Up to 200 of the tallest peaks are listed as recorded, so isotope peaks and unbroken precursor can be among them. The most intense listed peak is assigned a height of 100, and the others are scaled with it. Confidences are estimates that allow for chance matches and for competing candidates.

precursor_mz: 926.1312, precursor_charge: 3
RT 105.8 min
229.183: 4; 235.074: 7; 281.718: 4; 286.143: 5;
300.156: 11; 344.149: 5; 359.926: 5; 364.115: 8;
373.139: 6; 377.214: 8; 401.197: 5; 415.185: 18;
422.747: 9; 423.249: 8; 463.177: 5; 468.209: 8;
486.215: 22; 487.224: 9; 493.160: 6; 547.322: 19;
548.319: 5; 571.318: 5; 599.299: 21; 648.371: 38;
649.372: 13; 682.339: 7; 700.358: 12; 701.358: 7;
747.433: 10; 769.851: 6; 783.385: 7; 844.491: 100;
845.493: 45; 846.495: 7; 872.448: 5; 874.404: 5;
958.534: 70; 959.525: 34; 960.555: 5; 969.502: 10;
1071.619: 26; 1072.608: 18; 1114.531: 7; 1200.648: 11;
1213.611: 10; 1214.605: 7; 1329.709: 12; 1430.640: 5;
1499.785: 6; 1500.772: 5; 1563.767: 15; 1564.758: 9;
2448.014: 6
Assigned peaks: 377.214 y3, 547.322 y5, 648.371 y6, 747.433 y7, 844.491 y8, 422.747 y8++, 958.534 y9, 1071.619 y10, 1200.648 y11, 1329.709 y12, 1563.767 y14, 300.156 b3, 415.185 b4, 486.215 b5, 599.299 b6, 700.358 b7, 872.448 b9, 1114.531 b11, 1213.611 b12, 468.209 b5-H2O, 682.339 b7-H2O, 783.385 b8-H2O, 1430.640 b14-NH3, 235.074 int. SM[+15.9949], 344.149 int. DLD, 364.115 int. SM[+15.9949]E, 493.160 int. SM[+15.9949]EE, 423.249 y8++ 13C, 649.372 y6 13C, 701.358 b7 13C, 845.493 y8 13C, 846.495 y8 13C2, 1214.605 b12 13C, 1564.758 y14 13C
Putative IDs:
  ADLDALTTAQNVSM[+15.9949]EEINPVTGLTTR (confidence 0.99)
Modified residues: oxidation on M14; Chemical formula: C115H194N32O45S; Bond coverage: 17 of 25; Protein: Globin domain-containing protein (RvY_16351, A0A1D1VZ19); Location: 8-33; Taxon: Ramazzottius varieornatus; Measured neutral mass: 2775.372 Da; Stretches of unproven order: A1-L3, T8-A9, Q10-N11, S13-M14, G22-L23, T24-R26

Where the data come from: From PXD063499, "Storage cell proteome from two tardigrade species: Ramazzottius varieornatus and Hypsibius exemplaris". Species in the dataset: Ramazzottius varieornatus and Hypsibius exemplaris. Experimental condition: material: storage cells; treatment: starved 48 h. Protease for the digest: trypsin. The spectra come from Orbitrap Exploris 480, and fragmentation was by HCD.